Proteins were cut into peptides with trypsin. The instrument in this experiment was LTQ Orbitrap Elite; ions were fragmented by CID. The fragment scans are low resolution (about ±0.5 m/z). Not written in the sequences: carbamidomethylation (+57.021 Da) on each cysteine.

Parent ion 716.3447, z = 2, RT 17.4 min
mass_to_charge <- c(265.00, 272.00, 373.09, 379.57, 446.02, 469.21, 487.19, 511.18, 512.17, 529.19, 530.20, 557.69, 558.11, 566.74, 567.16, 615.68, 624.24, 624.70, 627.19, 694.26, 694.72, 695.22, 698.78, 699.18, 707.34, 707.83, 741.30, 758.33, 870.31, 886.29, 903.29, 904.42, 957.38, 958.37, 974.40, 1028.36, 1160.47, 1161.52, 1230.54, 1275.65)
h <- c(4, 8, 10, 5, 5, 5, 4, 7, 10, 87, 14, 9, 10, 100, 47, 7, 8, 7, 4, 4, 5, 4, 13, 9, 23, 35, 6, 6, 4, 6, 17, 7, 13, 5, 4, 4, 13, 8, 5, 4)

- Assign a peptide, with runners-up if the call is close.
  #1 AIDSASENDTRPR (confidence 99%)

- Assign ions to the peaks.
  529.19 y4+; 758.33 y6+; 379.57 y6++; 974.40 y8+; 566.74 y10++; 624.24 y11++; 903.29 b9+; 1160.47 b11+; 511.18 y4-H2O+; 512.17 y4-NH3+; 627.19 y5-NH3+; 741.30 y6-NH3+; 870.31 y7-NH3+; 957.38 y8-NH3+; 1028.36 y9-NH3+; 557.69 y10-H2O++; 1230.54 y11-NH3+; 886.29 b9-NH3+; 272.00 y2+ or a3+; 707.83 precursor-H2O++; 530.20 y4+ iso1; 904.42 b9+ iso1; 958.37 y8-NH3+ iso1; 1161.52 b11+ iso1

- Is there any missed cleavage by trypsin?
  Count: 0.